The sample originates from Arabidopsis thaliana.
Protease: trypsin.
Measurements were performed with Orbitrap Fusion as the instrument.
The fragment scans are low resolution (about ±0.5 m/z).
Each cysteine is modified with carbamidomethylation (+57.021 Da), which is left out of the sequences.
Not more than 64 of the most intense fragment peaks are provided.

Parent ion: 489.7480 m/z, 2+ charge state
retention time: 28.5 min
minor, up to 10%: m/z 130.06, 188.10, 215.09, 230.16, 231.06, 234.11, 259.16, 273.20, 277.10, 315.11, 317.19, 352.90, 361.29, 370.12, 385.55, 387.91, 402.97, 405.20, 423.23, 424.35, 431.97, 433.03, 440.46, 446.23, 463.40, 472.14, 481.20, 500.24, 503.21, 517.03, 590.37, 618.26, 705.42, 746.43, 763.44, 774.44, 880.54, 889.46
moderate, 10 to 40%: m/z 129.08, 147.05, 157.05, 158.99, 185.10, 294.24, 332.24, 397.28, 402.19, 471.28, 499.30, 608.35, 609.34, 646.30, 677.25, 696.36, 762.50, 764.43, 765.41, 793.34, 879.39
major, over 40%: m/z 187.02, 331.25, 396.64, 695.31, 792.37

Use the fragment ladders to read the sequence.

For precursor m/z 489.7480 and charge 2+: neutral mass 977.481 Da.

y series, C-terminal residue first, counted from water plus a proton (19.018):
y1 147.05: +128.03 = K/Q
y2 294.24: +147.19 = F
y3 423.23: +128.99 = E
y5 608.35: +185.12 = a mass that would fit A + N, or G + K/Q
y6 695.31: +86.96 = S
y7 792.37: +97.06 = P
y8 879.39: +87.02 = S
From the final y ion to the full peptide (MH+): 99.10 = V

What the steps support is VSPS{185.12}EF(K/Q); they leave the rest open.

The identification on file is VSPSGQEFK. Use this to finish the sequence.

The gap of 185.12 is GQ, calculated 185.080.
Whole peptide: calculated 977.482 Da, measured 977.481.

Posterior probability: 99%
Ion assignments: y1-H2O at 129.08; y1 at 147.05; a2 at 158.99; b2 at 187.02; y2-NH3 at 277.10; y2 at 294.24; y7^2 at 396.64; y3-H2O at 405.20; y3 at 423.23; y8^2 at 440.46; y5 at 608.35; y5 13C at 609.34; y6 at 695.31; y6 13C at 696.36; y7-H2O at 774.44; y7 at 792.37; y7 13C at 793.34; y8 at 879.39; y8 13C at 880.54